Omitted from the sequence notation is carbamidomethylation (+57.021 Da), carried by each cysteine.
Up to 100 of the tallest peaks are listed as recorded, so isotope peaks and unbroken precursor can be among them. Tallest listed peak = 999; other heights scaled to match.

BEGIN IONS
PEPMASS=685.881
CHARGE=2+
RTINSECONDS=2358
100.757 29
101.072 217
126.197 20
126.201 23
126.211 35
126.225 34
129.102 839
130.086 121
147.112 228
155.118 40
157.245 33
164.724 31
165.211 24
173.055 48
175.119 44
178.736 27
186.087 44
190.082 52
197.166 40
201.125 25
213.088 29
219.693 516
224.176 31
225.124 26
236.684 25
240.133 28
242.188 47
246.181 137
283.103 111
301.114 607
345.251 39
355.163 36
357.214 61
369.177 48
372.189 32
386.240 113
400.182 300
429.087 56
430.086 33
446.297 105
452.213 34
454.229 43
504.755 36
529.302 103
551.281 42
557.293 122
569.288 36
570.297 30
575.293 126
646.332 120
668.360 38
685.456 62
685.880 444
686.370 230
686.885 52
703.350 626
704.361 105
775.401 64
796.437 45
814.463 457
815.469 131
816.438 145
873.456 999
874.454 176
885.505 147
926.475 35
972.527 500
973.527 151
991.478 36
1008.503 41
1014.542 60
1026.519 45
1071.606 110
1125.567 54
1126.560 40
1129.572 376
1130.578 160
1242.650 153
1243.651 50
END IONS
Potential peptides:
1) KIDEAPAAETVVK (0.99)
PTMs: none | Chemical formula: C60H103N15O21
What each peak is: 147.112 -> y1; 246.181 -> y2; 345.251 -> y3; 446.297 -> y4; 814.463 -> y8; 885.505 -> y9; 1014.542 -> y10; 1129.572 -> y11; 1242.650 -> y12; 242.188 -> b2; 357.214 -> b3; 557.293 -> b5; 1026.519 -> b10; 1125.567 -> b11; 129.102 -> y1-H2O; 130.086 -> y1-NH3; 224.176 -> b2-H2O; 454.229 -> b9-H2O++; 1008.503 -> b10-H2O; 504.755 -> b10-H2O++; 685.880 -> prec++; 240.133 -> int APA; 369.177 -> int EAPA; 569.288 -> int PAAETV; 815.469 -> y8 13C; 1126.560 -> b11 13C; 1130.578 -> y11 13C; 1243.651 -> y12 13C
Apparently also in the isolation window: DGQVVGIGAGQQSR (2+), giving 173.055 -> b2; 175.119 -> y1; 301.114 -> b3; 400.182 -> b4; 575.293 -> y5; 703.350 -> y7; 873.456 -> y9; 972.527 -> y10

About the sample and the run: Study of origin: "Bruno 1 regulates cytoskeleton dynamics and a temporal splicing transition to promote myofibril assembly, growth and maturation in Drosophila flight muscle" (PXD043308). The sample was prepared from Drosophila melanogaster. Conditions of this sample: material: flight muscle. Proteolysis: trypsin. These are HCD spectra acquired on Q Exactive HF.